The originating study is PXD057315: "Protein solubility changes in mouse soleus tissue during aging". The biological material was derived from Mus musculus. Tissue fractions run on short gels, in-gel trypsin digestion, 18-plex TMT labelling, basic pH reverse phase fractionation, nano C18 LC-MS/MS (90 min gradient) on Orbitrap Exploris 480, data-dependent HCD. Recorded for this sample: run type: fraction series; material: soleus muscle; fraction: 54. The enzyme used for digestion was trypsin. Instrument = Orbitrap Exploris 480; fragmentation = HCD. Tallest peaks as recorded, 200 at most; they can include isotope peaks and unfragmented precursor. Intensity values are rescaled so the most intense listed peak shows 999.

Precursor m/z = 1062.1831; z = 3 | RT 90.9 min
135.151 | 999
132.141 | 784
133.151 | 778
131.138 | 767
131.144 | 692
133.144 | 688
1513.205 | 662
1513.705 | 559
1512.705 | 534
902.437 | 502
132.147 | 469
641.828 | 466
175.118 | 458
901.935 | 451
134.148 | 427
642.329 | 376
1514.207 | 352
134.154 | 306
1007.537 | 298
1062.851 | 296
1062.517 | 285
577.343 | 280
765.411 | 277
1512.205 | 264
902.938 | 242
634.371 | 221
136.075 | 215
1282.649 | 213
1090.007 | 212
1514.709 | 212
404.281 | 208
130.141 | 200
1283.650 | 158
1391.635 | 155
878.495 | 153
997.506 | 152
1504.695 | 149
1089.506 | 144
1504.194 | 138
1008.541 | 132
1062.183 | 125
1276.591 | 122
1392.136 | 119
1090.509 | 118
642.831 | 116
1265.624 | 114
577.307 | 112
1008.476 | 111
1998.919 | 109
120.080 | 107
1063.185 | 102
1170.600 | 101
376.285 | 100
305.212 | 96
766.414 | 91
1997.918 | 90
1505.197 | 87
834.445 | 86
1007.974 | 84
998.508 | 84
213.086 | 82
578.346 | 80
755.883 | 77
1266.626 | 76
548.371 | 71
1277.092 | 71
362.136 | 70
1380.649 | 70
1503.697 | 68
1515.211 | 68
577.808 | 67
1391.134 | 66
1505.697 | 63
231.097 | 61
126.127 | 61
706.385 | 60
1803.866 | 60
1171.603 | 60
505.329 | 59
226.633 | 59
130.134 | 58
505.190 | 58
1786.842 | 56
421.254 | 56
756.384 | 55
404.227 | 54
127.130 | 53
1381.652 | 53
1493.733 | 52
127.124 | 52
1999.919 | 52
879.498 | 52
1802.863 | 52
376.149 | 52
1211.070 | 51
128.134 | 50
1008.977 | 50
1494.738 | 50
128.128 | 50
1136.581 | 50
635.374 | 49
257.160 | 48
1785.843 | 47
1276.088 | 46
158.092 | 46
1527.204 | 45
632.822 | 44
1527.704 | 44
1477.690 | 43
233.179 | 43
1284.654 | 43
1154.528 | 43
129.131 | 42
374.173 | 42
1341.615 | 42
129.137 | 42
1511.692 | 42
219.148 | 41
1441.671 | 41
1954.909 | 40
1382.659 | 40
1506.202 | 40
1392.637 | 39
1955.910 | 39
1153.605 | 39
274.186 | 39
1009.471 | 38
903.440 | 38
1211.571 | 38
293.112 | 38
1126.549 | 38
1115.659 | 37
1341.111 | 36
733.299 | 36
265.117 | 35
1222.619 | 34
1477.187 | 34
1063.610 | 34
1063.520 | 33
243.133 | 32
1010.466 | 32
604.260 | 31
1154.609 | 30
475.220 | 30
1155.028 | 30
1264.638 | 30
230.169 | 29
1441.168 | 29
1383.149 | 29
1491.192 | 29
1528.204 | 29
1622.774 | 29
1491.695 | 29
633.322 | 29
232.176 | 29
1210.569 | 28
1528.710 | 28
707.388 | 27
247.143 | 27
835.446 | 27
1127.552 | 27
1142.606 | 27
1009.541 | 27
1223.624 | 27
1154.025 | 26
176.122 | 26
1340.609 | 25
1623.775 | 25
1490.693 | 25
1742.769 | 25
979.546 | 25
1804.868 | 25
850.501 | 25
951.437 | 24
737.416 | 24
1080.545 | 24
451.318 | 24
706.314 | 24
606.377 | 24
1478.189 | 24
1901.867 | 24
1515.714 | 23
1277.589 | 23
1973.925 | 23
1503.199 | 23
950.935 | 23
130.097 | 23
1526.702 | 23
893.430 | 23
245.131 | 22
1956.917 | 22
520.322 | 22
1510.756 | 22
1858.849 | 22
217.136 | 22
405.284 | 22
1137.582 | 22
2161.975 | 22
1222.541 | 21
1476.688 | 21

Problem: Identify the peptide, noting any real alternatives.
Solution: {"[+304.2071]-VTEMLEYPDYELDERYQEGVFVR": 0.99}

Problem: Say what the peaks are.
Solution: 175.118 y1, 274.186 y2, 421.254 y3, 520.322 y4, 577.343 y5, 706.385 y6, 834.445 y7, 997.506 y8, 1153.605 y9, 577.307 y9²⁺, 1282.649 y10, 641.828 y10²⁺, 1510.756 y12, 755.883 y12²⁺, 1802.863 y14, 901.935 y14²⁺, 1007.974 y16²⁺, 1089.506 y17²⁺, 1154.025 y18²⁺, 1210.569 y19²⁺, 1276.088 y20²⁺, 1340.609 y21²⁺, 1391.134 y22²⁺, 404.281 b1, 505.329 b2, 634.371 b3, 765.411 b4, 878.495 b5, 1007.537 b6, 1170.600 b7, 158.092 y1-NH3, 257.160 y2-NH3, 404.227 y3-NH3, 1136.581 y9-NH3, 1264.638 y10-H2O, 1265.624 y10-NH3, 632.822 y10-H2O²⁺, 1380.649 y11-NH3, 1493.733 y12-NH3, 1622.774 y13-NH3, 1785.843 y14-NH3, 893.430 y14-NH3²⁺, 950.935 y15-NH3²⁺, 1997.918 y16-NH3, 376.285 a1, 606.377 a3, 737.416 a4, 850.501 a5, 979.546 a6, 1142.606 a7, 1062.183 precursor³⁺, 213.086 internal PD, 217.136 internal ML-CO, 219.148 internal VF-CO, 231.097 internal TE, 243.133 internal LE, 245.131 internal ML, 247.143 internal VF, 265.117 internal EY-CO, 293.112 internal EY, 362.136 internal TEM, 374.173 internal EML, 376.149 internal YPD, 475.220 internal TEML, 505.190 internal EYPD, 733.299 internal PDYELD, 120.080 Imm-F, 136.075 Imm-Y, 305.212 cleaved tag, 126.127 tag reporter, 127.124 tag reporter, 127.130 tag reporter, 128.128 tag reporter, 128.134 tag reporter, 129.131 tag reporter, 129.137 tag reporter, 130.134 tag reporter, 130.141 tag reporter, 131.138 tag reporter, 131.144 tag reporter, 132.141 tag reporter, 132.147 tag reporter, 133.144 tag reporter, 133.151 tag reporter, 134.148 tag reporter, 134.154 tag reporter, 135.151 tag reporter, 176.122 y1 M+1, 405.284 b1 M+1, 577.808 y9²⁺ M+1, 578.346 y5 M+1, 633.322 y10-H2O²⁺ M+1, 635.374 b3 M+1, 642.329 y10²⁺ M+1, 642.831 y10²⁺ M+2, 707.388 y6 M+1, 756.384 y12²⁺ M+1, 766.414 b4 M+1, 835.446 y7 M+1, 879.498 b5 M+1, 902.437 y14²⁺ M+1, 902.938 y14²⁺ M+2, 903.440 y14²⁺ M+3, 951.437 y15-NH3²⁺ M+1, 998.508 y8 M+1, 1008.476 y16²⁺ M+1, 1008.541 b6 M+1, 1008.977 y16²⁺ M+2, 1009.471 y16²⁺ M+3, 1009.541 b6 M+2, 1062.517 precursor³⁺ M+1, 1062.851 precursor³⁺ M+2, 1063.185 precursor³⁺ M+3, 1090.007 y17²⁺ M+1, 1090.509 y17²⁺ M+2, 1137.582 y9-NH3 M+1, 1154.528 y18²⁺ M+1, 1154.609 y9 M+1, 1155.028 y18²⁺ M+2, 1171.603 b7 M+1, 1211.070 y19²⁺ M+1, 1211.571 y19²⁺ M+2, 1266.626 y10-NH3 M+1, 1276.591 y20²⁺ M+1, 1277.092 y20²⁺ M+2, 1277.589 y20²⁺ M+3, 1283.650 y10 M+1, 1284.654 y10 M+2, 1341.111 y21²⁺ M+1, 1341.615 y21²⁺ M+2, 1381.652 y11-NH3 M+1, 1382.659 y11-NH3 M+2, 1391.635 y22²⁺ M+1, 1392.136 y22²⁺ M+2, 1392.637 y22²⁺ M+3, 1494.738 y12-NH3 M+1, 1623.775 y13-NH3 M+1, 1786.842 y14-NH3 M+1, 1803.866 y14 M+1, 1804.868 y14 M+2, 1998.919 y16-NH3 M+1, 1999.919 y16-NH3 M+2